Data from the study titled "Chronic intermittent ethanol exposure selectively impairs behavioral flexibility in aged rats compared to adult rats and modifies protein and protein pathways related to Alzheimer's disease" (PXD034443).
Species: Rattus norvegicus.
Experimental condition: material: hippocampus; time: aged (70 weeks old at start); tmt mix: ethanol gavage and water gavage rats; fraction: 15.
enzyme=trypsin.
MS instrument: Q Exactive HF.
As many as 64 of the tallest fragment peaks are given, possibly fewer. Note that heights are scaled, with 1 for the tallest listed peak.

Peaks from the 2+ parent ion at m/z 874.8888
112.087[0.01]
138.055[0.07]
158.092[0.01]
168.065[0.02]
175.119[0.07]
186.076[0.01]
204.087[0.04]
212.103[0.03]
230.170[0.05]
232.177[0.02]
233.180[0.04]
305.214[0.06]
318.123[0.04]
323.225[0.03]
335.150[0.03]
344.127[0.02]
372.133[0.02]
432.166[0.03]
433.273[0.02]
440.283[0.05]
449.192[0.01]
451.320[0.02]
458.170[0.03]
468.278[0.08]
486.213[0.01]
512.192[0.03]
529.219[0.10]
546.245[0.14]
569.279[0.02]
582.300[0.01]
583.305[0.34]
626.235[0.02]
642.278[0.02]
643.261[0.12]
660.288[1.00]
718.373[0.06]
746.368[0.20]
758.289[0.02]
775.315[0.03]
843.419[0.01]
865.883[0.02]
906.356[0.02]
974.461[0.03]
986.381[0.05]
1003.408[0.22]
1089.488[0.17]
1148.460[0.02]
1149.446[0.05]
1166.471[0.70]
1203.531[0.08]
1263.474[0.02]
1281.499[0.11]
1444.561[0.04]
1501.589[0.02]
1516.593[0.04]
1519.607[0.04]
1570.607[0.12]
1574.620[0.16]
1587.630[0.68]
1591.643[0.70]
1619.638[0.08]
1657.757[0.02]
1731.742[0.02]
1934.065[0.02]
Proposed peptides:
  (+304.21)-YDYPMDNPNC(+57.02)R (almost certain)
Theoretical neutral mass: 1747.7619 Da; Bond coverage: 10 of 10; Organism: Rattus norvegicus; Neutral mass: 1747.763 Da; Order not shown by the fragments: none
What each peak is:
| m/z | ion |
|---|---|
| 112.087 | R-NH3 immonium |
| 158.092 | y1-NH3 |
| 175.119 | y1 |
| 212.103 | internal NP |
| 305.214 | intact tag |
| 318.123 | y2-NH3 |
| 335.150 | y2 |
| 344.127 | internal PMD |
| 372.133 | internal PNC(+57.02) |
| 432.166 | y3-NH3 |
| 440.283 | a1 |
| 449.192 | y3 |
| 458.170 | internal PMDN |
| 468.278 | b1 |
| 529.219 | y4-NH3 |
| 546.245 | y4 |
| 583.305 | b2 |
| 643.261 | y5-NH3 |
| 660.288 | y5 |
| 718.373 | a3 |
| 746.368 | b3 |
| 758.289 | y6-NH3 |
| 775.315 | y6 |
| 843.419 | b4 |
| 865.883 | precursor-H2O 2+ |
| 906.356 | y7 |
| 974.461 | b5 |
| 986.381 | y8-NH3 |
| 1003.408 | y8 |
| 1089.488 | b6 |
| 1148.460 | y9-H2O |
| 1149.446 | y9-NH3 |
| 1166.471 | y9 |
| 1203.531 | b7 |
| 1281.499 | y10 |